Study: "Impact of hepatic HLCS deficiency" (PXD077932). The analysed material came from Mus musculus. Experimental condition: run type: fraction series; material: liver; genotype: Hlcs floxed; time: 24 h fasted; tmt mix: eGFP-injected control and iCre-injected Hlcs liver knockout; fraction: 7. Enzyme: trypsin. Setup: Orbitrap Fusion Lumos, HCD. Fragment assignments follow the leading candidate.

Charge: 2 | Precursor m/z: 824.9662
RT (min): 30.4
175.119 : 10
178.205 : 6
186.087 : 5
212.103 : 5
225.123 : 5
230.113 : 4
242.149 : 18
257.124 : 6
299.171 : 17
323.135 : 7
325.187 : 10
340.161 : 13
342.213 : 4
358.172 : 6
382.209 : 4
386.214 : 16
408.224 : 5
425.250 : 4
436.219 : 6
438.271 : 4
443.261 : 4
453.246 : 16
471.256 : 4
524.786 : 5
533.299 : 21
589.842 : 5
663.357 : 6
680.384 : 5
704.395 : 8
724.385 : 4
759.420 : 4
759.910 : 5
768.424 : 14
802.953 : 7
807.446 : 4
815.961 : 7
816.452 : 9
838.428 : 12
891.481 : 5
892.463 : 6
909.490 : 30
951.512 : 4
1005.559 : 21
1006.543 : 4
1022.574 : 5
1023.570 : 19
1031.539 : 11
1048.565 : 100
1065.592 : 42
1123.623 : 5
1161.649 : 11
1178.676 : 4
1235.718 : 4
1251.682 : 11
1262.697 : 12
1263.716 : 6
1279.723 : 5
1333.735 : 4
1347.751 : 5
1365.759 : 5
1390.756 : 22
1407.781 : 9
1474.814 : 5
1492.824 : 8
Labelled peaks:
y9-NH3: 1048.565
y9: 1065.592
y13-NH3: 1390.756
y9++: 533.299
b2: 242.149
b3: 299.171
b5-H2O: 453.246
y3: 386.214
y14++: 768.424
y11-NH3: 1262.697
y7-NH3: 838.428
y10-NH3: 1161.649
internal PIN: 325.187
y1: 175.119
p-NH3++: 816.452
y13: 1407.781
y13++: 704.395
p-H2O++: 815.961
b12: 1263.716
internal QGA: 257.124
internal QGAT: 358.172
b14: 1474.814
y11: 1279.723
y9-NH3++: 524.786
internal PINQAR: 680.384
b2-NH3: 225.123
y14-NH3++: 759.910
internal PN: 212.103
internal QG: 186.087
y10++: 589.842
b5: 471.256
internal GAT: 230.113
a5: 443.261
y6-NH3: 724.385
y8-NH3: 951.512
internal IPIN: 438.271
a12: 1235.718
y10: 1178.676
y14-H2O++: 759.420
y12-NH3: 1333.735
Matches:
  IQGATIPINQARPNR, secure
Monoisotopic mass: 1647.9169 Da
Mass error: +0.6 ppm
Matched intensity: 69%
Bonds covered: 8 of 14
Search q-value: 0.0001
Order not shown by the fragments: P7-R12, P13-N14